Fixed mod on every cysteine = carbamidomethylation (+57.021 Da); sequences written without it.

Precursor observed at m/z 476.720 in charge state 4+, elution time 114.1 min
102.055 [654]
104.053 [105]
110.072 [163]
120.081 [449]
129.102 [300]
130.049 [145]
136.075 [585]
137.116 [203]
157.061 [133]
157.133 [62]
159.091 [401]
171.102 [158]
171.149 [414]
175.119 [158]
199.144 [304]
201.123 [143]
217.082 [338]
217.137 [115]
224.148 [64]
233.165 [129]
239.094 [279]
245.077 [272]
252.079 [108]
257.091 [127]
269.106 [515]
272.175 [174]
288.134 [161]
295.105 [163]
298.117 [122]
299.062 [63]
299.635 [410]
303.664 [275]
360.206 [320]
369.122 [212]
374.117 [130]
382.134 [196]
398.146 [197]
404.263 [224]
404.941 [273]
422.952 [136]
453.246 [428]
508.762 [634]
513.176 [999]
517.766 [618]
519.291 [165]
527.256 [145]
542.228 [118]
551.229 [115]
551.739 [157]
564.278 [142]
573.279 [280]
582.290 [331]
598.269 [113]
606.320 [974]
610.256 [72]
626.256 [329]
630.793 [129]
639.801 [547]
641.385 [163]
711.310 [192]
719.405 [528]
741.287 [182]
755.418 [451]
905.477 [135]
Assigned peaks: 102.055 is E immonium | 104.053 is M immonium | 110.072 is H immonium | 159.091 is W immonium | 175.119 is y1 | 201.123 is internal IS | 217.082 is internal ED-CO | 245.077 is internal ED | 257.091 is b4^2 | 269.106 is b2 | 303.664 is y5^2 | 360.206 is y6^2 | 374.117 is internal N[Deamidated]EE | 382.134 is internal HED | 398.146 is b3 | 404.263 is y3 | 453.246 is y7^2 | 508.762 is y8-H2O^2 | 513.176 is b4 | 517.766 is y8^2 | 519.291 is y4 | 573.279 is y9-H2O^2 | 582.290 is y9^2 | 598.269 is a5 | 606.320 is y5 | 626.256 is b5 | 630.793 is y10-H2O^2 | 639.801 is y10^2 | 719.405 is y6 | 741.287 is b6 | 905.477 is y7
Suggested sequence: MHEDIN[Deamidated]EEWISDKTR (0.99)
Chemical formula: C80H122N22O30S
Calculated mass: 1902.8418 Da
Share of listed intensity explained: 61%
Cleavages seen: 12 of 14
Protein match: NADH-ubiquinone oxidoreductase 75 kDa subunit, mitochondrial (NDUFS1, P28331)
Organism: Homo sapiens

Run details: The sample was prepared from Homo sapiens. Sample details: material: prostate tissue (FFPE radical prostatectomy); extract: whole cell protein extract, SAX fractionated; method: Super-SILAC spike-in reference, Q Exactive. The peptides result from digestion with trypsin. Fragment ions were generated by HCD.